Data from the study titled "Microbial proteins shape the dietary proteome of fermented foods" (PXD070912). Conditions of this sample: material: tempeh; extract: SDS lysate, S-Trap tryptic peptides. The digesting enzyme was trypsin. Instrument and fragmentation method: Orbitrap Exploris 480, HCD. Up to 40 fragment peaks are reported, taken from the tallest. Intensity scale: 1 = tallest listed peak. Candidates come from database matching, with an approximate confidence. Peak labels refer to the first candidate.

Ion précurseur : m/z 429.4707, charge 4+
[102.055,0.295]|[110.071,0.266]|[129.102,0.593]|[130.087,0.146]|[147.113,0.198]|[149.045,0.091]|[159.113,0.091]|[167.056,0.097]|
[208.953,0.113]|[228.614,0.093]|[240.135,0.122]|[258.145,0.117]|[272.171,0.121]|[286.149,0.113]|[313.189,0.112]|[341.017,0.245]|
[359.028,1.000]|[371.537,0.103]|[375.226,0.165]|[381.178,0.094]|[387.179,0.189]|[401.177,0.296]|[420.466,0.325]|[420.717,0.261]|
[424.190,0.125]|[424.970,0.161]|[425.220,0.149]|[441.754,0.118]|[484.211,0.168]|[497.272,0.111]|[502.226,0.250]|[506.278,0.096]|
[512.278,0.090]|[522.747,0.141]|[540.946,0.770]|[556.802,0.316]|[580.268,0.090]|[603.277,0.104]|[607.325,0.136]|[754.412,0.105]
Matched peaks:
y1-H2O	129.102
y9²⁺	556.802
b3	401.177
immonium E	102.055
immonium H	110.071
b4	502.226
y1	147.113
b4-H2O	484.211
y3	375.226
precursor-H2O⁴⁺	424.970
precursor-NH3⁴⁺	425.220
y1-NH3	130.087
y10²⁺	607.325
y7²⁺	441.754
y2-H2O	258.145
b2	286.149
y5²⁺	313.189
y8-H2O²⁺	497.272
y6	754.412
b5	603.277
y9³⁺	371.537
y8²⁺	506.278
y4	512.278
Top candidate: REN(+0.98)TTTEKEIHVEK
Reliability: 99%
Alternative assignments: none
Modified residues: deamidation on N3
Molecular formula: C71H119N21O28
Calculated mass: 1713.8533 Da
Error: +0.2 ppm
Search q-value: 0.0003